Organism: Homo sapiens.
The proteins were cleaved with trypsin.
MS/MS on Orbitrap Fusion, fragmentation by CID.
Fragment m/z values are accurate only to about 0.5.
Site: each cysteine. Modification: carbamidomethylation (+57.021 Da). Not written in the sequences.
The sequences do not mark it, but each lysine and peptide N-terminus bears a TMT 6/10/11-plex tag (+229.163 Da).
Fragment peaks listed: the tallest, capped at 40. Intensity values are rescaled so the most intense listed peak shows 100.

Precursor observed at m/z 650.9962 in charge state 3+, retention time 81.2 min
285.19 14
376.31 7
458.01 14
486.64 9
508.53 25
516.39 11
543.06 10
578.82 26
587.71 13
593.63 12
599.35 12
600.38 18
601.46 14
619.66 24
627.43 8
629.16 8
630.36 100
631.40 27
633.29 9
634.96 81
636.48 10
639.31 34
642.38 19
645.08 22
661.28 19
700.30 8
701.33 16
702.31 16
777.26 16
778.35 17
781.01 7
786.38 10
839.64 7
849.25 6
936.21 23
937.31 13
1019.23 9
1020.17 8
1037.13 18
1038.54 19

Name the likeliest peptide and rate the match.
EGVDFHTSAEFEVVR, 99%

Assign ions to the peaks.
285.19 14 unassigned
376.31 7 unassigned
458.01 14 unassigned
486.64 9 unassigned
508.53 25 b7++
516.39 11 unassigned
543.06 10 unassigned
578.82 26 unassigned
587.71 13 y10++ or b9++
593.63 12 unassigned
599.35 12 unassigned
600.38 18 unassigned
601.46 14 unassigned
619.66 24 unassigned
627.43 8 unassigned
629.16 8 unassigned
630.36 100 b4+
631.40 27 b4+ isotope
633.29 9 unassigned
634.96 81 unassigned
636.48 10 unassigned
639.31 34 unassigned
642.38 19 unassigned
645.08 22 precursor-H2O+++
661.28 19 y11++
700.30 8 unassigned
701.33 16 unassigned
702.31 16 unassigned
777.26 16 b5+
778.35 17 y6+
781.01 7 b12-H2O++
786.38 10 unassigned
839.64 7 b13++
849.25 6 y7+
936.21 23 y8+
937.31 13 y8+ isotope
1019.23 9 unassigned
1020.17 8 unassigned
1037.13 18 unassigned
1038.54 19 unassigned

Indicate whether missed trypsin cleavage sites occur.
Missed sites: 0.